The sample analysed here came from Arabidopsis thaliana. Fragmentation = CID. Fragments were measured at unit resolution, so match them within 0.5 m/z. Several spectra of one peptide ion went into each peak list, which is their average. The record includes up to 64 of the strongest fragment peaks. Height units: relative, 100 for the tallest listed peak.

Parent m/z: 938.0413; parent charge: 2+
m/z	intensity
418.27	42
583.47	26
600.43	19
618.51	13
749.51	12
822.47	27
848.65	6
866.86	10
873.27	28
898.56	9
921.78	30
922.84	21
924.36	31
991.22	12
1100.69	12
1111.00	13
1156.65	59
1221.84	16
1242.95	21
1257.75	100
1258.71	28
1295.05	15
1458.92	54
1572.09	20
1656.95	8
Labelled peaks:
* 583.47 = y5
* 1156.65 = y12
* 1257.75 = y13 +T
* 418.27 = b1 +(+304.21)-I
* 618.51 = b3 +SI
* 1221.84 = b10
* 749.51 = y7-H2O
* 600.43 = b3-H2O
* 1258.71 = y13 13C
Interpretation: (+304.21)-ISITGAGGFIASHIAR [0.90]
Elemental formula: C77[13C]7H139N24[15N]O23
Theoretical neutral mass: 1874.0681 Da
Bond coverage: 5 of 15
Protein's organism: Arabidopsis thaliana
Residues the ladder does not order: S2-I3, G5-I10, S12-R16